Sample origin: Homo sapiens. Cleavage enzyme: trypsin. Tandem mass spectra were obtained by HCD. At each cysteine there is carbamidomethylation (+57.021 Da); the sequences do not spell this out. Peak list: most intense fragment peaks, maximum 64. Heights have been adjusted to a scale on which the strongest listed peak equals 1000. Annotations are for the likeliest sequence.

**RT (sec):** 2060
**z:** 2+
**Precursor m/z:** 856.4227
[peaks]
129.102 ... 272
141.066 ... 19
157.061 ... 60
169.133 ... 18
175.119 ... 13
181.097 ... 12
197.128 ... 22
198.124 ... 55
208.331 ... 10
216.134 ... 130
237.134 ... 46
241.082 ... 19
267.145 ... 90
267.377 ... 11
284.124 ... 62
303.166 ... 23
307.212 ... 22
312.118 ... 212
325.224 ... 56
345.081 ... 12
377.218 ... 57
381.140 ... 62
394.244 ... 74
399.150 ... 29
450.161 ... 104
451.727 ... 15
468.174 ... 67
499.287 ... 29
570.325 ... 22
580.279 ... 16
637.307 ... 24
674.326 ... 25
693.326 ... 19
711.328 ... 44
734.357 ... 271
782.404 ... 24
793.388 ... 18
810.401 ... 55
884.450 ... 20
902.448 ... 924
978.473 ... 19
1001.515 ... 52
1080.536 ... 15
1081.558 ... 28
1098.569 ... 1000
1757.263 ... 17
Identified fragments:
| m/z | ion |
|---|---|
| 175.119 | y(1) |
| 580.279 | y(6) |
| 637.307 | y(7) |
| 734.357 | y(8) |
| 902.448 | y(10) |
| 451.727 | y(10)^2 |
| 1001.515 | y(11) |
| 1098.569 | y(12) |
| 241.082 | b(2) |
| 312.118 | b(3) |
| 399.150 | b(4) |
| 711.328 | b(7) |
| 810.401 | b(8) |
| 381.140 | b(4)-18 |
| 468.174 | b(5)-18 |
| 693.326 | b(7)-18 |
| 284.124 | a(3) |
| 782.404 | a(8) |
| 169.133 | int(PV-28) |
| 197.128 | int(PV) |
| 198.124 | int(SK-18) |
| 216.134 | int(SK) |
| 303.166 | int(SSK) |
| 325.224 | int(KPV) |
Possible sequences: {"(pyro)-QEASSKPVPAPGGGGFSR": "almost certain, 99%"}
Modifications: cyclisation to pyroglutamate on the N-terminus
Error: -1.0 ppm
Bonds covered: 10 of 17
Source protein: Zinc finger protein 516 (ZNF516, Q92618)
Observed mass: 1710.831 Da
Order taken from the database: Q1-E2, S5-K6, P9-A10, G13-S17